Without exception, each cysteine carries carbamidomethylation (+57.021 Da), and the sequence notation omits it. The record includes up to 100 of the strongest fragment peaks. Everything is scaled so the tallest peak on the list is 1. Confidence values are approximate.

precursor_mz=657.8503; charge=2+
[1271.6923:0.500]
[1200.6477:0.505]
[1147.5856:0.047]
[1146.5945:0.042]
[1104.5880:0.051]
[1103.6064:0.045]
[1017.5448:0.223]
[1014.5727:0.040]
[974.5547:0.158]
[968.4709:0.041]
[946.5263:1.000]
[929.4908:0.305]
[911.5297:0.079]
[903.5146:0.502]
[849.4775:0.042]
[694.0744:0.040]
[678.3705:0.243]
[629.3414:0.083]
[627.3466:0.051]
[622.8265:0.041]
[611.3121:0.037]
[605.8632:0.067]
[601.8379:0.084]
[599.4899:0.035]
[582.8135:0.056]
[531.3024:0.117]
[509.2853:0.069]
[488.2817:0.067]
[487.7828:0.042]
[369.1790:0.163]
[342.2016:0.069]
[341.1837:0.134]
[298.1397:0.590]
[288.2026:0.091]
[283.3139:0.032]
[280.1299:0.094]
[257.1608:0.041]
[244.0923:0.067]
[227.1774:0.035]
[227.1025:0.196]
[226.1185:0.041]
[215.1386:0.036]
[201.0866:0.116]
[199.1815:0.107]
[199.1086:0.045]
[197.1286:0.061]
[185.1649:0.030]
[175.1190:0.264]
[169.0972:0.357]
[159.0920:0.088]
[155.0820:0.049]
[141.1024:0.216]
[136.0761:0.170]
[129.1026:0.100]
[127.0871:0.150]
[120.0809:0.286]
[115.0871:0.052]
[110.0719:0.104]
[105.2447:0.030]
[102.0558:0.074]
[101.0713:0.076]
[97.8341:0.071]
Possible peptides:
#1 APEAPK[+43.0058]FGWLR (prob. 0.90)
Modified residues: carbamylation on K6; Monoisotopic mass: 1313.6881 Da; Error: -1.5 ppm; Source protein: tRNA pseudouridine synthase B (truB, P72154); Protein positions: 266-276; Protein's organism: Pseudomonas aeruginosa; Order taken from the database: A1-P2, G8-W9
Assignments: {"102.0558": "E immonium", "120.0809": "F immonium", "141.1024": "a2", "159.0920": "W immonium", "169.0972": "b2", "175.1190": "y1", "199.1086": "int PE-CO", "201.0866": "int EA", "227.1025": "int PE", "280.1299": "b3-H2O", "288.2026": "y2", "298.1397": "b3", "341.1837": "a4", "369.1790": "b4", "509.2853": "y8++", "531.3024": "y4", "678.3705": "y5", "849.4775": "y6", "929.4908": "y7-NH3", "946.5263": "y7", "1146.5945": "y9"}

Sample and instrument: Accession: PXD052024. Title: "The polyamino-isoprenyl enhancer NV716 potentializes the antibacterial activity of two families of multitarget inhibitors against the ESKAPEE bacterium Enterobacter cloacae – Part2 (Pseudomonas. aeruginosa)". Organism of origin: Pseudomonas aeruginosa BWHPSA046. Recorded for this sample: strain: PAO1; material: total cell lysate; extract: streptavidin enrichment of desthiobiotin-clicked proteins. For digestion, trypsin was used. The data come from Q Exactive Plus. Charge deconvolution was applied to those fragments whose charge was readable.